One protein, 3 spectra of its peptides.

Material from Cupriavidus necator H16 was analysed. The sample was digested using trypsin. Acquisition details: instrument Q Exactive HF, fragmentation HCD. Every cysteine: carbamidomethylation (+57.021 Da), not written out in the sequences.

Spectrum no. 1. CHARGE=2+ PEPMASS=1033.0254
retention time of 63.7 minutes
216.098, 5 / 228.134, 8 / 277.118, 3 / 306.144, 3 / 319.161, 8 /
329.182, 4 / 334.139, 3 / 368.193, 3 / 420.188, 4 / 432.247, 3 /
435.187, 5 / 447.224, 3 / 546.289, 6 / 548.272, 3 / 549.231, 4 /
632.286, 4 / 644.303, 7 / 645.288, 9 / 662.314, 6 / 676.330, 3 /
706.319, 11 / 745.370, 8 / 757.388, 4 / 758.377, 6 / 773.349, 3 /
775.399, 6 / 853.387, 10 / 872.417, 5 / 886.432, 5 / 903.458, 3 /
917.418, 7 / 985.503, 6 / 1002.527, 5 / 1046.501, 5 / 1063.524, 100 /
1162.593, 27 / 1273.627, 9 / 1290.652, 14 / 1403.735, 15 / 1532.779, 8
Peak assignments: 319.161 y(3) +GDK | 432.247 y(4) +I | 546.289 y(5) +N | 706.319 y(6) +C | 853.387 y(7) +F | 1063.524 y(9) +PL | 1162.593 y(10) +V | 1290.652 y(11) +Q | 1403.735 y(12) +L | 1532.779 y(13) +E | 228.134 b(2) +IN | 329.182 b(3) +T | 662.314 b(6) +GFE | 775.399 b(7) +L | 903.458 b(8) +Q | 1002.527 b(9) +V | 1046.501 y(9)-17 | 1273.627 y(11)-17 | 368.193 b(4)-18 | 644.303 b(6)-18 | 645.288 b(6)-17 | 757.388 b(7)-18 | 758.377 b(7)-17 | 886.432 b(8)-17 | 985.503 b(9)-17 | 216.098 internal NT | 277.118 internal FE | 306.144 internal TGF | 334.139 internal GFE | 420.188 internal NTGF | 435.187 internal TGFE | 447.224 internal GFEL | 632.286 internal PLFCN | 745.370 internal PLFCNI
ID: INTGFELQVPLFCNIGDK - 0.99

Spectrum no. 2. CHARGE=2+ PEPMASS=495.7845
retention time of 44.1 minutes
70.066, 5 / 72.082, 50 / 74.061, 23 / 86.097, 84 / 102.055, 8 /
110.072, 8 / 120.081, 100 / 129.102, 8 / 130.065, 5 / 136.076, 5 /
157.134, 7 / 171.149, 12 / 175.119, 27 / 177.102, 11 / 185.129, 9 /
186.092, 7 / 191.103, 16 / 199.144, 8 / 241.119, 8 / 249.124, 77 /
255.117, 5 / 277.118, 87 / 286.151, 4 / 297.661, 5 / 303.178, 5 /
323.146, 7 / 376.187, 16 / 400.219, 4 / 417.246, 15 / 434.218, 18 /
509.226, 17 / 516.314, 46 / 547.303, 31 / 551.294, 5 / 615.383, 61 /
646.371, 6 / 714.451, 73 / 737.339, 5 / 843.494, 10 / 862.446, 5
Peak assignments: 175.119 y(1) +R | 417.246 y(3) +LE | 516.314 y(4) +V | 615.383 y(5) +V | 714.451 y(6) +V | 843.494 y(7) +E | 277.118 b(2) +FE | 376.187 b(3) +V | 286.151 y(2)-18 | 400.219 y(3)-17 | 249.124 a(2) | 171.149 internal VV-28 | 199.144 internal VV | 72.082 imm V | 86.097 imm L/I | 102.055 imm E | 120.081 imm F
ID: FEVVVLER - 0.99

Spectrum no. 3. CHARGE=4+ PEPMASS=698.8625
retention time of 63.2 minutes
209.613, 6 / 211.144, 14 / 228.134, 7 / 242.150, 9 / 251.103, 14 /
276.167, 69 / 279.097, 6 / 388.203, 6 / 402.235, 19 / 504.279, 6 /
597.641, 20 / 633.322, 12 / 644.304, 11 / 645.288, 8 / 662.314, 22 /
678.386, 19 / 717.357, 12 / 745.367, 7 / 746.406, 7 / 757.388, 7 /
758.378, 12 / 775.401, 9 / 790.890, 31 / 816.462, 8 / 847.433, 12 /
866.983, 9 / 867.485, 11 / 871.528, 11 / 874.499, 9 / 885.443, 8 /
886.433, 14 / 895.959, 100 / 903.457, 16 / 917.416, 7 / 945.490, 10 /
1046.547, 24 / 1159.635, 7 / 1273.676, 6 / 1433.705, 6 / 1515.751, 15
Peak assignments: 276.167 y(2) +TR | 504.279 y(4) +ID | 633.322 y(5) +E | 746.406 y(6) +I | 874.499 y(7) +K | 1046.547 y(9) +GD | 1159.635 y(10) +I | 1273.676 y(11) +N | 1433.705 y(12) +C | 717.357 y(12)^2 | 790.890 y(13)^2 +F | 847.433 y(14)^2 +L | 895.959 y(15)^2 +P | 597.641 y(15)^3 | 945.490 y(16)^2 +V | 228.134 b(2) +IN | 662.314 b(6) | 775.401 b(7) +L | 903.457 b(8) +Q | 644.304 b(6)-18 | 645.288 b(6)-17 | 757.388 b(7)-18 | 758.378 b(7)-17 | 885.443 b(8)-18 | 886.433 b(8)-17 | 211.144 internal PL | 242.150 internal LQ | 745.367 internal PLFCNI
ID: INTGFELQVPLFCNIGDKIEIDTR - 0.99

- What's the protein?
  Elongation factor P (efp, Q0K8N9).

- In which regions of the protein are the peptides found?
  FEVVVLER (60-67), INTGFELQVPLFCNIGDK (154-171), INTGFELQVPLFCNIGDKIEIDTR (154-177).

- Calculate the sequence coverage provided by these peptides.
  32/186 residues (17%).